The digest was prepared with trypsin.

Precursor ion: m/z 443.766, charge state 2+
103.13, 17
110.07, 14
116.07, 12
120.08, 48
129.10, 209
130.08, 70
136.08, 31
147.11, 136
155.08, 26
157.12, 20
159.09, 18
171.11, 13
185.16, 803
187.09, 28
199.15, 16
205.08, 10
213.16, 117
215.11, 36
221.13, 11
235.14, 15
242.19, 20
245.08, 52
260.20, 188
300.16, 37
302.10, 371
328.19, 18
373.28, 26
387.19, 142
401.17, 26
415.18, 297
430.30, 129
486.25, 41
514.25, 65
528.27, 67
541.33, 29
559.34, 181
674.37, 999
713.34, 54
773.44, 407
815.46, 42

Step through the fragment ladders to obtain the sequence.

At charge 2+, a precursor m/z of 443.766 gives a neutral mass of 885.517 Da.

y ladder as read from the C-terminus, with water plus a proton (19.018) as the base:
y1 147.11: +128.09 = K
y2 260.20: +113.09 = L/I
y3 373.28: +113.08 = L/I
y4 430.30: +57.02 = G
y5 559.34: +129.04 = E
y6 674.37: +115.03 = D
y7 773.44: +99.07 = V
Beyond the last y ion, up to the whole peptide (MH+): 113.08 = L/I

b ions read from the N-terminal end; the starting point is a proton (1.007):
b2 213.16: +212.15 = a gap, perhaps L/I + V
b3 328.19: +115.03 = D
b? 514.25: +186.06 = a gap, perhaps W, or A + D, or E + G
From the last b ion up to MH+ less water: 354.26 = residues not identified by this step

For the matched peptide, LVDEGLIK, the calculated mass is 885.517 Da. The masses do not tell L from I, so that choice is not read from the ladders.

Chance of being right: 99%
Labelled peaks:
129.10 → y1-H2O
147.11 → y1
171.11 → internal GL
185.16 → a2
213.16 → b2
242.19 → y2-H2O
245.08 → internal DE
260.20 → y2
300.16 → internal EGL
328.19 → b3
373.28 → y3
401.17 → internal VDEG
415.18 → internal DEGL
430.30 → y4
486.25 → a5
514.25 → b5
541.33 → y5-H2O
559.34 → y5
674.37 → y6
773.44 → y7